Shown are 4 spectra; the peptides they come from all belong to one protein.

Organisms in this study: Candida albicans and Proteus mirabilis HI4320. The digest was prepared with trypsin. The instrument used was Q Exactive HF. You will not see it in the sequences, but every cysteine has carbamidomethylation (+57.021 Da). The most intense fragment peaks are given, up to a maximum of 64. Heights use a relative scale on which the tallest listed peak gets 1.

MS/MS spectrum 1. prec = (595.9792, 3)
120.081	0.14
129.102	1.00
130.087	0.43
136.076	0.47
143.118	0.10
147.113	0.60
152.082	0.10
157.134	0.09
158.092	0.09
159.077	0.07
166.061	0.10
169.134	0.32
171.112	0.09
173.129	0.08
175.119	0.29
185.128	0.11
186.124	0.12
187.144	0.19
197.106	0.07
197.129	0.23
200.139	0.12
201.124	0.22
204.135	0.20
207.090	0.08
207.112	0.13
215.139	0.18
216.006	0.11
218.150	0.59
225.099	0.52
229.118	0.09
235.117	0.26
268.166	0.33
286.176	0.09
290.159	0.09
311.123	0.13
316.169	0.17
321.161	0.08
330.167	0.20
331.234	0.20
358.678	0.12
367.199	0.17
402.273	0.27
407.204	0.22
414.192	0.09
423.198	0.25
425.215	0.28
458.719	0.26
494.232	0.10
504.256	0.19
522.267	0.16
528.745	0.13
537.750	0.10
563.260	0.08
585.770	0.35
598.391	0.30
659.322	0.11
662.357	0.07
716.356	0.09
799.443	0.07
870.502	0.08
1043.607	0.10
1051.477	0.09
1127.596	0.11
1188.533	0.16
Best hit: HSISPHGEAASNPVALAK, probability 99%
Assigned peaks:
| m/z | ion |
|---|---|
| 129.102 | y1-H2O |
| 130.087 | y1-NH3 |
| 143.118 | VA-CO internal |
| 147.113 | y1 |
| 157.134 | AL-CO internal |
| 159.077 | AS internal |
| 169.134 | PV-CO internal |
| 171.112 | VA internal |
| 185.128 | AL internal |
| 197.106 | a2 |
| 197.129 | PV internal |
| 200.139 | y2-H2O |
| 201.124 | y2-NH3 |
| 207.090 | b2-H2O |
| 218.150 | y2 |
| 225.099 | b2 |
| 235.117 | PH internal |
| 268.166 | PVA internal |
| 321.161 | b6-H2O^2 |
| 330.167 | b6^2 |
| 331.234 | y3 |
| 358.678 | b7^2 |
| 402.273 | y4 |
| 407.204 | b4-H2O |
| 414.192 | b8-H2O^2 |
| 423.198 | b8^2 |
| 425.215 | b4 |
| 458.719 | b9^2 |
| 494.232 | b10^2 |
| 504.256 | b5-H2O |
| 522.267 | b5 |
| 528.745 | b11-H2O^2 |
| 537.750 | b11^2 |
| 563.260 | PHGEAA internal |
| 585.770 | b12-H2O^2 |
| 598.391 | y6 |
| 659.322 | b6 |
| 716.356 | b7 |
| 870.502 | y9 |
| 1127.596 | y12 |
| 1188.533 | b12 |

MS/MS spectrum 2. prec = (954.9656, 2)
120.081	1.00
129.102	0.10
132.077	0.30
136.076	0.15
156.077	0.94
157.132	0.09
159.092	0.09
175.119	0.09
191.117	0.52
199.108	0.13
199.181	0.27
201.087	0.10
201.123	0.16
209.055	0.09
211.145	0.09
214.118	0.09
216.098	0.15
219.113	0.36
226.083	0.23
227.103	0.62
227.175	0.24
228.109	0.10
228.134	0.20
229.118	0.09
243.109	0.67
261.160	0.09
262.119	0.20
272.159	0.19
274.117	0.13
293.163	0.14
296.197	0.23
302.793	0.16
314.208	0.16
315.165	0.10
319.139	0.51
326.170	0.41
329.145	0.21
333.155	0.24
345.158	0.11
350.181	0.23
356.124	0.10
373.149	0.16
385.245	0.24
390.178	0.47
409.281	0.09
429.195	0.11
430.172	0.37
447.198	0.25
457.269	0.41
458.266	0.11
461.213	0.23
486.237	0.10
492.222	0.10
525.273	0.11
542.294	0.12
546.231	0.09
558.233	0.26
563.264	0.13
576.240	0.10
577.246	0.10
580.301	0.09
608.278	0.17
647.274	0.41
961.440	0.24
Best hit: AFNQFLNLTNVAEQYH, probability 99%
Assigned peaks:
| m/z | ion |
|---|---|
| 120.081 | imm(F) |
| 136.076 | imm(Y) |
| 156.077 | y1 |
| 191.117 | a2 |
| 219.113 | b2 |
| 315.165 | TNV internal |
| 319.139 | y2 |
| 329.145 | AEQ internal |
| 333.155 | b3 |
| 390.178 | FNQ internal |
| 430.172 | y3-NH3 |
| 447.198 | y3 |
| 461.213 | b4 |
| 558.233 | y4-H2O |
| 576.240 | y4 |
| 608.278 | b5 |
| 647.274 | y5 |
| 961.440 | y8 |

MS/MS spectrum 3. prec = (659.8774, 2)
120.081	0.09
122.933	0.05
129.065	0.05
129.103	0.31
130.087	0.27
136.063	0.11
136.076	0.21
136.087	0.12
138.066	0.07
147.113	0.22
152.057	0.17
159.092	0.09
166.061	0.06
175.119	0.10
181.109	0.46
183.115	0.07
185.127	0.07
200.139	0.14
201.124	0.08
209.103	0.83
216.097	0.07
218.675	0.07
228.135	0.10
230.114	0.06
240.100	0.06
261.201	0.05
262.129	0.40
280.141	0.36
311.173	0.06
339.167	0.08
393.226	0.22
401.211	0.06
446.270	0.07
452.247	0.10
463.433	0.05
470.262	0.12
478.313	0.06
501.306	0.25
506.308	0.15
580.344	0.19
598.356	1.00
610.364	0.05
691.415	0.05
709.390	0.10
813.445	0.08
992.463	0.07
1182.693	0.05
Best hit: HAALLSQPPGSLK, probability 99%
Assigned peaks:
| m/z | ion |
|---|---|
| 129.103 | y1-H2O |
| 130.087 | y1-NH3 |
| 147.113 | y1 |
| 181.109 | a2 |
| 183.115 | LS-H2O internal |
| 185.127 | AL internal |
| 201.124 | LS internal |
| 209.103 | b2 |
| 216.097 | SQ internal |
| 262.129 | b3-H2O |
| 280.141 | b3 |
| 339.167 | PPGS internal |
| 393.226 | b4 |
| 401.211 | b8-NH3^2 |
| 452.247 | PPGSL internal |
| 478.313 | a5 |
| 501.306 | y5 |
| 506.308 | b5 |
| 580.344 | y6-H2O |
| 598.356 | y6 |
| 709.390 | y7-NH3 |
| 813.445 | y8 |

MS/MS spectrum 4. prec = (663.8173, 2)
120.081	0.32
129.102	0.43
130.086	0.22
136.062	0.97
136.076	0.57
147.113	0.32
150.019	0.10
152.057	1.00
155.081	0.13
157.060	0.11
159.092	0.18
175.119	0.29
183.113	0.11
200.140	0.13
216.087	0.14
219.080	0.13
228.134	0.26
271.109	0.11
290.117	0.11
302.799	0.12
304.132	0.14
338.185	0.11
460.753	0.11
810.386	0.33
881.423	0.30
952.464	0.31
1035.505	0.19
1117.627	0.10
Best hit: AGVM(+15.99)AASWAQYR, probability 99%
Assigned peaks:
| m/z | ion |
|---|---|
| 136.076 | imm(Y) |
| 159.092 | imm(W) |
| 175.119 | y1 |
| 200.140 | a3 |
| 228.134 | b3 |
| 290.117 | M(+15.99)AA internal |
| 304.132 | GVM(+15.99) internal |
| 338.185 | y2 |
| 810.386 | y6 |
| 881.423 | y7 |
| 952.464 | y8 |
| 1035.505 | y9-CH4SO |

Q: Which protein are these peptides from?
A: Phosphoenolpyruvate carboxylase (ppc, B4F183, Proteus mirabilis).

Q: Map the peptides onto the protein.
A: AFNQFLNLTNVAEQYH (74-89), HSISPHGEAASNPVALAK (89-106), AGVMAASWAQYR (547-558), HAALLSQPPGSLK (592-604).

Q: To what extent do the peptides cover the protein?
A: 58 of its 878 residues (7%).